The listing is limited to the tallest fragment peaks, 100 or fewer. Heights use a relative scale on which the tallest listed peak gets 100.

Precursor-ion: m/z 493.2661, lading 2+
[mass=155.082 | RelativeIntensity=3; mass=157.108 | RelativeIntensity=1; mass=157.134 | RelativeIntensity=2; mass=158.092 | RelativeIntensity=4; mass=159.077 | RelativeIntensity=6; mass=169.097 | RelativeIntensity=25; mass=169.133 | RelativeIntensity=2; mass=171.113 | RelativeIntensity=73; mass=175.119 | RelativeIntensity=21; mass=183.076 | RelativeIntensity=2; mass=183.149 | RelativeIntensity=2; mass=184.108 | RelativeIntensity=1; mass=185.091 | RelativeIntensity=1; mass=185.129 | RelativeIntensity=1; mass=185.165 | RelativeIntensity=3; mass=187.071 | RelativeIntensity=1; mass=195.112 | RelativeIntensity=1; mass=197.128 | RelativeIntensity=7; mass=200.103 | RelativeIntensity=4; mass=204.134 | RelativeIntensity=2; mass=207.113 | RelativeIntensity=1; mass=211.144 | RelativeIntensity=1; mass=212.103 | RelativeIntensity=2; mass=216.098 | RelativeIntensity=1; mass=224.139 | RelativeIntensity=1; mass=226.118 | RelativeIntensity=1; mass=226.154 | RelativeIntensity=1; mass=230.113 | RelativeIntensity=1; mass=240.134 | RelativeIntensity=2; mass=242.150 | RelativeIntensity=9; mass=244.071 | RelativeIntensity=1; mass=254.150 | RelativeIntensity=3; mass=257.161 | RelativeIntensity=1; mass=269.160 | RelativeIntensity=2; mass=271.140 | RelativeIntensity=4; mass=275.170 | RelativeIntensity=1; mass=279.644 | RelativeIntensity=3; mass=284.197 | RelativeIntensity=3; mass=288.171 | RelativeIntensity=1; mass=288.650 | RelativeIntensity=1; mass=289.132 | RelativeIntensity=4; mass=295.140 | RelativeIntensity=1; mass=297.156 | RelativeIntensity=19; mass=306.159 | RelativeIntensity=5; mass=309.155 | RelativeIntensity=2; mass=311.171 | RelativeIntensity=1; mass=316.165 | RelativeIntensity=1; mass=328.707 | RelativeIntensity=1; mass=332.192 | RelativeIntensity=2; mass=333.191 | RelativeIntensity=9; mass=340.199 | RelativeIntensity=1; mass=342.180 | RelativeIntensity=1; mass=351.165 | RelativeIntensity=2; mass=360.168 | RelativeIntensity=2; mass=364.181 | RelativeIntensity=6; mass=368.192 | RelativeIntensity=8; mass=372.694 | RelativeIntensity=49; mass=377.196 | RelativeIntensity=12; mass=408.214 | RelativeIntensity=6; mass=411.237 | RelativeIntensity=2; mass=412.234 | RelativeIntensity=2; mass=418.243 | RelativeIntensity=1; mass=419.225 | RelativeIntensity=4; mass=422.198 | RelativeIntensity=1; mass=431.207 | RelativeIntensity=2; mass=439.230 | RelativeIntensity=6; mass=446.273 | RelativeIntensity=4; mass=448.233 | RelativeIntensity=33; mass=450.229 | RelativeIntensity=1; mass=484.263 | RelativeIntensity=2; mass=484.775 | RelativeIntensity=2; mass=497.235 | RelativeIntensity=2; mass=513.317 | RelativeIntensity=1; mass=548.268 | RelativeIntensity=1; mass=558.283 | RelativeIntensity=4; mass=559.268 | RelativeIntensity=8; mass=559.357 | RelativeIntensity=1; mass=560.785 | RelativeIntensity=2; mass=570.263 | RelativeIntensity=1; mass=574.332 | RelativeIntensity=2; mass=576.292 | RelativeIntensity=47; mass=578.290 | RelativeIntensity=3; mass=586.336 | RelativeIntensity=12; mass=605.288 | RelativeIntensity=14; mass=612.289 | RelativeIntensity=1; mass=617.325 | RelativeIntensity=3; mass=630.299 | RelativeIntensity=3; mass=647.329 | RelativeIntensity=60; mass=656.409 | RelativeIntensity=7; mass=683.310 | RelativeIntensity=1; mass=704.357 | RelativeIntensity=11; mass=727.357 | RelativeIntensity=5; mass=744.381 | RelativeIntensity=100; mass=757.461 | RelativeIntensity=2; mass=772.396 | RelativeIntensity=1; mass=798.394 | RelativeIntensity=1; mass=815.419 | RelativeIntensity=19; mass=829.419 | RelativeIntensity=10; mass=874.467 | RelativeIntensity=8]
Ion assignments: {"y1": 175.12, "y2": 306.16, "y3": 377.20, "y4": 448.23, "y5": 576.29, "y5^2+": 288.65, "y6": 647.33, "y7": 744.38, "y7^2+": 372.69, "y8": 815.42, "y8^2+": 408.21, "b2": 171.11, "b3": 242.15, "y1-18": 157.11, "y1-17": 158.09, "y2-17": 289.13, "y3-17": 360.17, "y4-17": 431.21, "y5-17": 559.27, "y6-17": 630.30, "y7-17": 727.36, "y7-17^2+": 364.18, "y8-17": 798.39, "b3-18": 224.14, "prec-18^2+": 484.26, "internal-LA-28": 157.13, "internal-AP": 169.10, "internal-LA": 185.13, "internal-AQ": 200.10, "internal-APA": 240.13, "internal-AQA": 271.14, "internal-PAQ": 297.16, "internal-AQAA": 342.18, "internal-APAQ": 368.19, "internal-PAQAA": 439.23}
Candidate sequences:
1. GLAPAQAAMR: 99%
Monoisotopic mass: 984.5175 Da
Mass error: +0.2 ppm
Cleavages seen: 8 of 9
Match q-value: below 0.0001
Protein match: Lipid-A-disaccharide synthase (lpxB, Q5LSU1)
Organism: Ruegeria pomeroyi
Observed mass: 984.518 Da

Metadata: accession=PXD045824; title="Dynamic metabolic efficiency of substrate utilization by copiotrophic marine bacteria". Species in the dataset: Alteromonas macleodii and Ruegeria pomeroyi DSS-3. Experimental condition: strain: DSS-3; material: cells; medium: glucose + acetate. The peptides result from digestion with trypsin. Instrument for these spectra: Orbitrap Fusion.